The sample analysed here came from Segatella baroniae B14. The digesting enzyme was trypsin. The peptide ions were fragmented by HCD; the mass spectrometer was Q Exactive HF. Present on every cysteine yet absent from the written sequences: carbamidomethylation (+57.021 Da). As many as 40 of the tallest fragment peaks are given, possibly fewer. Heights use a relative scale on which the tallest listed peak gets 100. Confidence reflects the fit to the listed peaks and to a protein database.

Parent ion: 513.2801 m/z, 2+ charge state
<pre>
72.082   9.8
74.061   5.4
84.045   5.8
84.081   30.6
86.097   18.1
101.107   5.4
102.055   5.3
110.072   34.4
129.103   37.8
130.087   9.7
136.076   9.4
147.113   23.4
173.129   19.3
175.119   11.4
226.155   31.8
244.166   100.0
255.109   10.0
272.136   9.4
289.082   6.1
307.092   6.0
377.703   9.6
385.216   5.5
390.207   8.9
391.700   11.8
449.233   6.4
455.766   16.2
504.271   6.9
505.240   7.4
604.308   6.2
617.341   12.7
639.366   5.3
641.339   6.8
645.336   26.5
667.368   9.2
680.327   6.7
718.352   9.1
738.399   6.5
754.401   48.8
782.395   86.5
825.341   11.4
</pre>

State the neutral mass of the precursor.
1024.546 Da, from (m/z − 1.00728) × 2.

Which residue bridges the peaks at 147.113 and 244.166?
Peak-to-peak difference 97.053; matches proline (P), residue mass 97.053.

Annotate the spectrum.
* 147.113 = y1 +K
* 244.166 = y2 +P
* 641.339 = y5 +PYH
* 455.766 = y7^2+ +RI
* 272.136 = b2 +DR
* 385.216 = b3 +I
* 645.336 = b5 +PY
* 782.395 = b6 +H
* 391.700 = b6^2+
* 129.103 = y1-H2O
* 130.087 = y1-NH3
* 226.155 = y2-H2O
* 255.109 = b2-NH3
* 617.341 = a5
* 754.401 = a6
* 504.271 = precursor-H2O^2+
* 84.081 = immonium K-NH3
* 86.097 = immonium L/I
* 101.107 = immonium K
* 110.072 = immonium H
* 136.076 = immonium Y

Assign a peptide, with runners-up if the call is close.
DRIPYHPK (0.99)